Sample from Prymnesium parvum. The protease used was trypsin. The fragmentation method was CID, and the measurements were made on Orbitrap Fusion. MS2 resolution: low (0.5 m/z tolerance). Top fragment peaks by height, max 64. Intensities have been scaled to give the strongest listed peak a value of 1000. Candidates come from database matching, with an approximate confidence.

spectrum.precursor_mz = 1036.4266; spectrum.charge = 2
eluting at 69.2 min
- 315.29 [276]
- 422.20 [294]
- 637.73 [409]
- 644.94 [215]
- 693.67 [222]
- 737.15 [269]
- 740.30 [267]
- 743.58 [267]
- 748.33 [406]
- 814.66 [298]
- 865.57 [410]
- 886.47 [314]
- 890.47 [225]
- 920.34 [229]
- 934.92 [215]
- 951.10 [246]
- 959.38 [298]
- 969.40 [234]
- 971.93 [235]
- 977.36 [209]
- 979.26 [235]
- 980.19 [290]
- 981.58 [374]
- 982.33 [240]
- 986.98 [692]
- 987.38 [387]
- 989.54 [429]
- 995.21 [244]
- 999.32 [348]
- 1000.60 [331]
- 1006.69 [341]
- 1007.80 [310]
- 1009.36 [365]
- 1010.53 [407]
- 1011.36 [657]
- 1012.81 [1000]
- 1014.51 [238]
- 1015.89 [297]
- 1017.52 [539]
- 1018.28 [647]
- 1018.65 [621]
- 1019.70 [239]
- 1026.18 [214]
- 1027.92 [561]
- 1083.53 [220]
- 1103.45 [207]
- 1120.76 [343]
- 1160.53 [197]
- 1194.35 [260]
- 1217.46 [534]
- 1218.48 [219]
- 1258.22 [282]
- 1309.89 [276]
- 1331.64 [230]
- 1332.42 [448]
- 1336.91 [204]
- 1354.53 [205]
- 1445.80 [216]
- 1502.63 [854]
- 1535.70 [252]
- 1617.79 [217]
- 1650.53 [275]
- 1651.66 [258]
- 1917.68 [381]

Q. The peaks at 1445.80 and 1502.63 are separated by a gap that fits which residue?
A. For a gap of 56.83, the match is glycine (G), with residue mass 57.02.

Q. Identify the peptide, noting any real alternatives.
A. GPPGGGFGGGGGGGGGEC(+57.02)YDFQK
Confidence: high, 99%
Lower-ranked matches: n/a

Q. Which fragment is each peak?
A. 422.20 (y3 +FQK), 989.54 (y7), 1103.45 (y9 +GG), 1160.53 (y10 +G), 1217.46 (y11 +G), 637.73 (y12^2 +G), 1331.64 (y13 +G), 1445.80 (y15 +GG), 1502.63 (y16 +G), 1917.68 (y21), 959.38 (y21^2), 969.40 (b14), 1083.53 (b16 +GG), 1535.70 (b19 +EC(+57.02)Y), 1650.53 (b20 +D), 1194.35 (b17-18), 1354.53 (b18-18), 1027.92 (precursor-18^2), 1218.48 (y11 13C), 1651.66 (b20 13C)

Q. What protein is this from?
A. C3H1-type domain-containing protein (AB1Y20_014171, A0AB34IGE0), residues 104 to 126.

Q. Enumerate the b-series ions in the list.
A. b14, b16, b19 and b20.